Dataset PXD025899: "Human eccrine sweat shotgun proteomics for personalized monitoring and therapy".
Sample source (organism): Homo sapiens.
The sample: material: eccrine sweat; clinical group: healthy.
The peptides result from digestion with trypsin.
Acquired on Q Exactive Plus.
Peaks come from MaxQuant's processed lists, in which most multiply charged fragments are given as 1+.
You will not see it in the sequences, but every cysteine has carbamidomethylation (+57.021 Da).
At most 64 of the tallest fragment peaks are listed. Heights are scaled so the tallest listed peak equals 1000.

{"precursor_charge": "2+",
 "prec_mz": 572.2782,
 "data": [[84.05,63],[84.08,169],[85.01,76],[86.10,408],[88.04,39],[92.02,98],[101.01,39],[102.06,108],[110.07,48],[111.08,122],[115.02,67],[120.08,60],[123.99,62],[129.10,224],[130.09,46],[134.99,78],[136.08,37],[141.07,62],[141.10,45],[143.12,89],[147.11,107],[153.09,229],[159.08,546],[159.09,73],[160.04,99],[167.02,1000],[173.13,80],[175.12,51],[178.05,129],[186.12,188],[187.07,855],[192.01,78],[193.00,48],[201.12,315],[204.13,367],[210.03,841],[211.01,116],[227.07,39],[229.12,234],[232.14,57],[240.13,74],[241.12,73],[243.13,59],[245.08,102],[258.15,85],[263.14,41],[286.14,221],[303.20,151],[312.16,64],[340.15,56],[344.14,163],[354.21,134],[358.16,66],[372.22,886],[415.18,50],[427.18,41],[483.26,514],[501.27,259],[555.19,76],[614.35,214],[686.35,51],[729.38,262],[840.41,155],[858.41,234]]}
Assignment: DAVEDLES(-h2o)VGK
Assignment confidence: 90%
Alternatives: n/a
Precursor mass error: -3.2 ppm
Share of listed intensity explained: 65%
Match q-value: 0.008
Protein match: Dermcidin (DCD, P81605)
Organism: Homo sapiens
Order not shown by the fragments: D1-A2
Ion assignments:
  84.05 imm E-H2O
  84.08 imm K-NH3
  86.10 imm L/I
  88.04 a1+
  102.06 imm E
  129.10 y1-H2O+
  130.09 y1-NH3+
  147.11 y1+
  159.08 a2+
  186.12 y2-H2O+
  187.07 b2+
  201.12 internal-VE-CO
  204.13 y2+
  227.07 internal-ED-H2O
  229.12 internal-VE
  243.13 internal-LE
  245.08 internal-ED
  258.15 a3+
  286.14 b3+
  303.20 y3+
  312.16 internal-LES(-h2o)
  340.15 internal-EDL-H2O
  344.14 internal-VED
  354.21 y4-H2O+
  358.16 internal-EDL
  372.22 y4+
  415.18 b4+
  427.18 internal-DLES(-h2o)
  483.26 y5-H2O+
  501.27 y5+
  614.35 y6+
  729.38 y7+
  840.41 y8-H2O+
  858.41 y8+